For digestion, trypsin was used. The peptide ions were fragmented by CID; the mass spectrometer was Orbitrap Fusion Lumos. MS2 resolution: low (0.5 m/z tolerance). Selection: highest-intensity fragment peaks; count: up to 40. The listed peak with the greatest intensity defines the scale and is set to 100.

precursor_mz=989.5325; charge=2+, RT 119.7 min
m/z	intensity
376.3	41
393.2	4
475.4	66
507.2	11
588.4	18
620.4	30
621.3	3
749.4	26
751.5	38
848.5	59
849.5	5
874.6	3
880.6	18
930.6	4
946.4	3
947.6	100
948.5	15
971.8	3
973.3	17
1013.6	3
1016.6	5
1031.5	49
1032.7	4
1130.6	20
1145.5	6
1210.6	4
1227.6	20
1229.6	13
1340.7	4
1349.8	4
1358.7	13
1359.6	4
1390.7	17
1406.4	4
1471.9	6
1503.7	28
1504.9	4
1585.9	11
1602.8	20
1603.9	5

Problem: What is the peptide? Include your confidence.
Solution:
1. (+229.16)-YNIEVVC(+47.98)EYIVK(+229.16)	0.90

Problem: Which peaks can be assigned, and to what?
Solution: 376.3 y1+, 393.2 b1+, 475.4 y2+, 507.2 b2+, 588.4 y3+, 620.4 b3+, 621.3 b3+ isotope, 749.4 b4+, 751.5 y4+, 848.5 b5+, 849.5 b5+ isotope, 880.6 y5+, 930.6 b6-NH3+, 947.6 b6+, 948.5 b6+ isotope, 1013.6 y6-H2O+, 1031.5 y6+, 1032.7 y6+ isotope, 1130.6 y7+, 1210.6 b8-NH3+, 1227.6 b8+, 1229.6 y8+, 1340.7 y9-H2O+, 1358.7 y9+, 1359.6 y9+ isotope, 1390.7 b9+, 1471.9 y10+, 1503.7 b10+, 1504.9 b10+ isotope, 1585.9 y11+, 1602.8 b11+, 1603.9 b11+ isotope

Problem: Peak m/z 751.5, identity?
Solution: At m/z 751.5 the ion is y4+, which denotes the last 4 residues (YIVK), charge 1+.

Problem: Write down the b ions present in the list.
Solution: b1, b2, b3, b4, b5, b6, b8, b9, b10 and b11.